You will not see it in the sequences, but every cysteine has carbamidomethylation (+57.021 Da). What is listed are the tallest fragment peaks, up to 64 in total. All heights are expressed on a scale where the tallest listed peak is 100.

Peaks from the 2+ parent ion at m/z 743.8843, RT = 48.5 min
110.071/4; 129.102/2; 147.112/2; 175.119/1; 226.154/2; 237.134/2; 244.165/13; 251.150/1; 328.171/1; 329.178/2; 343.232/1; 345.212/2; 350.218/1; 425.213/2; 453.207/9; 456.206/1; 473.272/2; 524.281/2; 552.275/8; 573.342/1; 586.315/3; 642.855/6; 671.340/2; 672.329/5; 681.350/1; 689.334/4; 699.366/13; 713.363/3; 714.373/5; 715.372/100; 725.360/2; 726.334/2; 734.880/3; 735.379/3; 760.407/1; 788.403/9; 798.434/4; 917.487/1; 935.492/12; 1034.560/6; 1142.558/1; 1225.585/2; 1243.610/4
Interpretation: SDIHVHVPEGATPK
How sure: very strong
Modifications: none
Molecular formula: C65H103N19O21
Matched intensity: 50%
Bonds covered: 10 of 13
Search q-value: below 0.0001
Measured neutral mass: 1485.754 Da
Stretches of unproven order: S1-D2, P8-E9, G10-A11
Annotated peaks: 110.071 Imm-H | 129.102 y1-H2O | 147.112 y1 | 226.154 y2-H2O | 237.134 int(HV) | 244.165 y2 | 251.150 int(IH) | 345.212 y3 | 350.218 int(IHV) | 425.213 a4 | 453.207 b4 | 456.206 int(PEGAT) | 473.272 y5 | 524.281 a5 | 552.275 b5 | 586.315 y11^2 | 642.855 y12^2 | 681.350 y7-H2O | 689.334 b6 | 699.366 y7 | 734.880 prec-H2O^2 | 735.379 prec-H2O^2 isotope | 760.407 a7 | 788.403 b7 | 798.434 y8 | 917.487 y9-H2O | 935.492 y9 | 1034.560 y10 | 1142.558 b11 | 1225.585 b12-H2O | 1243.610 b12

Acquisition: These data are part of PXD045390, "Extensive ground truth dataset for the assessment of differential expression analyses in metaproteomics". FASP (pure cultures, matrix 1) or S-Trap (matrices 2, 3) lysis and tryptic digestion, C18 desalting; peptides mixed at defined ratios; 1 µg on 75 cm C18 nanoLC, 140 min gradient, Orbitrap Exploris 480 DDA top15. Digest: trypsin. Measured on Orbitrap Exploris 480 (HCD).